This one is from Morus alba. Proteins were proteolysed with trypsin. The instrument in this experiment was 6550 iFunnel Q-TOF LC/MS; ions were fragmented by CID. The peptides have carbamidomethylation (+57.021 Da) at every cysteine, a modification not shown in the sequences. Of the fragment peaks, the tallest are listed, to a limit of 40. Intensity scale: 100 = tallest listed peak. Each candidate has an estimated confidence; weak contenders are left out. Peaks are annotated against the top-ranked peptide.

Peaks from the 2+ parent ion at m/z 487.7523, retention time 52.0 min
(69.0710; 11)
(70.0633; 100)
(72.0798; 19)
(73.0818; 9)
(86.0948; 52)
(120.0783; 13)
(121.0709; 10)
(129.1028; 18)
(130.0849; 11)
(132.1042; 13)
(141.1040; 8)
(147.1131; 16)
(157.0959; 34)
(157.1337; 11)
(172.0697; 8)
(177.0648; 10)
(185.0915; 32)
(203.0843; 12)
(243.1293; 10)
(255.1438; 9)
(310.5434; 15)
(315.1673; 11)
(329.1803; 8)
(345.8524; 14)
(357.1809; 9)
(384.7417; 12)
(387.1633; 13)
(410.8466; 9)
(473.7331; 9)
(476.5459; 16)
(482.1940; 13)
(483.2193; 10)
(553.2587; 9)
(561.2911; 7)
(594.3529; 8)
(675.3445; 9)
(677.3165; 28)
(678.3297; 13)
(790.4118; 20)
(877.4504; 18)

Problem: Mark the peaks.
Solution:
y1 +K	147.11
y6	677.32
y7 +I	790.41
y8 +S	877.45
b2 +PS	185.09
y1-H2O	129.10
y1-NH3	130.08
a2	157.10
int(GN)	172.07
Imm-P	70.06
Imm-V	72.08
Imm-L/I	86.09

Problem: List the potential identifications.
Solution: PSIGNEVMK (prob. 98%)

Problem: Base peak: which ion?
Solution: m/z 70.0633: Imm-P, the immonium ion of proline.

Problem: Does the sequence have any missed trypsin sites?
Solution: None.

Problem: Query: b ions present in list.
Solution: b2.

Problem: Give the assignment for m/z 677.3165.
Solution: The ion at m/z 677.3165 is y6, corresponding to the last 6 residues (GNEVMK), charge 1+.